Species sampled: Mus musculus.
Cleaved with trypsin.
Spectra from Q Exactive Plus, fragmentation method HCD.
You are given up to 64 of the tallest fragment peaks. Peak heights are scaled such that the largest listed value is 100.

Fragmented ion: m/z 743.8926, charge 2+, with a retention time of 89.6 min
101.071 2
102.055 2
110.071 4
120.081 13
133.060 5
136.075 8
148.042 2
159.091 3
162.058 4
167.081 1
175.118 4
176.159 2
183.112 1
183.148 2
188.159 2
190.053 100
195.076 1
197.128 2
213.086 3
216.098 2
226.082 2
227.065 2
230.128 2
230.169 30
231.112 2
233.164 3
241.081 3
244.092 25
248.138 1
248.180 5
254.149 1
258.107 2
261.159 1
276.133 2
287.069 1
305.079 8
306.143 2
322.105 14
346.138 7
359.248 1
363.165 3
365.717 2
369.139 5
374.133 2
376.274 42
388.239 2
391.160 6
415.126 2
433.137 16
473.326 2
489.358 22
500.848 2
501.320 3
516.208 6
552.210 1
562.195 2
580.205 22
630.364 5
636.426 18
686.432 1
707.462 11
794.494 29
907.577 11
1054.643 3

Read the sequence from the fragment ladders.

For precursor m/z 743.8926 and charge 2+: neutral mass 1485.771 Da.

The y ions, taken from the C-terminus, build up from water plus a proton (19.018):
y1 376.274: +357.256 = K(+229.16)
y2 489.358: +113.084 = L/I
y3 636.426: +147.068 = F
y4 707.462: +71.036 = A
y5 794.494: +87.032 = S
y6 907.577: +113.083 = L/I
y7 1054.643: +147.066 = F
From the final y ion to the whole peptide (MH+): 432.13 = a gap (residues unknown)

Stepping through the b ions from the N-terminus, beginning from a proton (1.007):
b1 190.053: +189.046 = M(+15.99) with the terminal +42.01
b2 305.079: +115.026 = D
b3 433.137: +128.058 = Q
b4 580.205: +147.068 = F

The matched peptide reads (+42.01)-M(+15.99)DQFISAFLK(+229.16) and has a calculated mass of 1485.774 Da. Note that the steps do not separate L from I.

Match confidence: 0.99
Fragment matches:
  376.27 y1
  489.36 y2
  636.43 y3
  707.46 y4
  794.49 y5
  907.58 y6
  1054.64 y7
  190.05 b1
  305.08 b2
  433.14 b3
  580.21 b4
  359.25 y1-NH3
  241.08 b2-CH4SO
  287.07 b2-H2O
  369.14 b3-CH4SO
  415.13 b3-H2O
  516.21 b4-CH4SO
  562.20 b4-H2O
  162.06 a1
  552.21 a4
  216.10 int DQ-CO
  233.16 int FI-CO
  244.09 int DQ
  248.14 int QF-CO
  261.16 int FI
  276.13 int QF
  306.14 int SAF
  391.16 int DQF
  101.07 imm. Q
  120.08 imm. F
  230.17 whole tag